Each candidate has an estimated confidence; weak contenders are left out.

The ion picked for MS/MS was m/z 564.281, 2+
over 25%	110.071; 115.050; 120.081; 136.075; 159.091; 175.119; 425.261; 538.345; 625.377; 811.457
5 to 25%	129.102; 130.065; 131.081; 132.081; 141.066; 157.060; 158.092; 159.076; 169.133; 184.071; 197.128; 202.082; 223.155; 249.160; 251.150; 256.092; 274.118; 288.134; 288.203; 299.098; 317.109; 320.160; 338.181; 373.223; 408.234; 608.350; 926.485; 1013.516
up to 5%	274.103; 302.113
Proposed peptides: {"[+43.0058]-ASDWSIHLR": "confident, 99%"}
Backbone bonds with an ion: 8 of 8
Protein: Neutral alpha-glucosidase AB (GANAB, Q14697)
Neutral mass: 1126.547 Da
Residues whose order the peaks leave open: none
Peak annotations:
immonium H 110.071
b1 115.050
y1-NH3 158.092
immonium W 159.091
y1 175.119
b2-H2O 184.071
b2 202.082
internal IH-CO 223.155
internal IH 251.150
internal WS 274.118
y2 288.203
b3-H2O 299.098
internal DW 302.113
b3 317.109
internal SIH 338.181
y3-NH3 408.234
y3 425.261
y4 538.345
y5-NH3 608.350
y5 625.377
y6 811.457
y7 926.485
y8 1013.516

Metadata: organism=Homo sapiens. Recorded for this sample: clinical group: histologically normal; time: adult; material: monocytes; extract: basic reversed-phase peptide fractionation; method: basic reversed-phase fractionation, LTQ Orbitrap Velos; fraction: 11. Which fragmentation method? HCD.